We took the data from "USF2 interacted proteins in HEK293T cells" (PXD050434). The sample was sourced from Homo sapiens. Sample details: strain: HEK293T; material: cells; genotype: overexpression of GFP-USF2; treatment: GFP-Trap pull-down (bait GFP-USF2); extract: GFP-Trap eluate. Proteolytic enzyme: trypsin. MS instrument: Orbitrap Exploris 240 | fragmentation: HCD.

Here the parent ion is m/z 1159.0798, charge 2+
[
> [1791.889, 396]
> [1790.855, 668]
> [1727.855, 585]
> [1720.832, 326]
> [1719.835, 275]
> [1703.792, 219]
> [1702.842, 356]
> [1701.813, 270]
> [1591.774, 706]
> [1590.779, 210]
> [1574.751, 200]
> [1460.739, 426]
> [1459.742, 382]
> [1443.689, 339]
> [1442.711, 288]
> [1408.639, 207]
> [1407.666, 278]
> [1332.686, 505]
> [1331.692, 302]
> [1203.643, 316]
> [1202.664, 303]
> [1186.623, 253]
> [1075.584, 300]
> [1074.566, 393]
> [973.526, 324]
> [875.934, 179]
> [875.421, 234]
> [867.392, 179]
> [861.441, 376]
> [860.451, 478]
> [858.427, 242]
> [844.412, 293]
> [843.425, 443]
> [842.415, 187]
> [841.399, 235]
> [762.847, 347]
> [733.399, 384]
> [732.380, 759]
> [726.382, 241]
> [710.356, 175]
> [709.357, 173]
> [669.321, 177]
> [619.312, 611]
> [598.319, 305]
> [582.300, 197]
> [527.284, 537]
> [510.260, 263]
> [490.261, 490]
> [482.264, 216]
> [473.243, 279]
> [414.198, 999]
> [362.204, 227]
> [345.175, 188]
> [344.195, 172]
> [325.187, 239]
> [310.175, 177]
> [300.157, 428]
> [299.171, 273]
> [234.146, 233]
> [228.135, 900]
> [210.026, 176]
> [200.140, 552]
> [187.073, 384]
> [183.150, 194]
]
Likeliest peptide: DALNLAQMQEQ[Deamidated]TLQLEQQSK
Estimated confidence: leaning, 80%
Measured neutral mass: 2316.145 Da
Interpreted peaks: 187.07 = b2, 200.14 = internal LN-CO, 228.14 = internal LN, 234.15 = y2, 299.17 = internal ALN, 300.16 = b3, 344.20 = y3-H2O, 345.18 = y3-NH3, 362.20 = y3, 414.20 = b4, 473.24 = y4-NH3, 490.26 = y4, 510.26 = b5-NH3, 527.28 = b5, 598.32 = b6, 619.31 = y5, 709.36 = b7-NH3, 726.38 = b7, 732.38 = y6, 843.43 = y7-NH3, 860.45 = y7, 973.53 = y8, 1074.57 = y9, 1203.64 = y10, 1332.69 = y11, 1442.71 = y12-H2O, 1443.69 = y12-NH3, 1460.74 = y12, 1574.75 = y13-NH3, 1591.77 = y13, 1701.81 = y14-H2O, 1719.84 = y14, 1720.83 = y14 isotope, 1790.86 = y15